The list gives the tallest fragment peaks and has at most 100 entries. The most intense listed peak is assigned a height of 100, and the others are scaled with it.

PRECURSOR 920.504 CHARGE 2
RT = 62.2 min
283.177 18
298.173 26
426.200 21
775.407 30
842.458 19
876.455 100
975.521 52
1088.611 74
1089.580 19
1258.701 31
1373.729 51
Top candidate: VGPGGVDGLLVTFERPVQ
Conf.: 0.90
Modified residues: none
Theoretical neutral mass: 1838.9890 Da
Intensity explained: 86%
Bond coverage: 7 of 17
Organism: Amycolatopsis mediterranei
Neutral mass: 1838.993 Da
Ion assignments: 876.455 y7 | 1088.611 y9 | 975.521 y8 | 1373.729 y12 | 1258.701 y11 | 775.407 y6 | 426.200 int. PGGVD | 842.458 y16(2+)

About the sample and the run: The sample was prepared from Amycolatopsis mediterranei S699. Sample details: material: cells. Cleaved with trypsin. The instrument used was Q Exactive.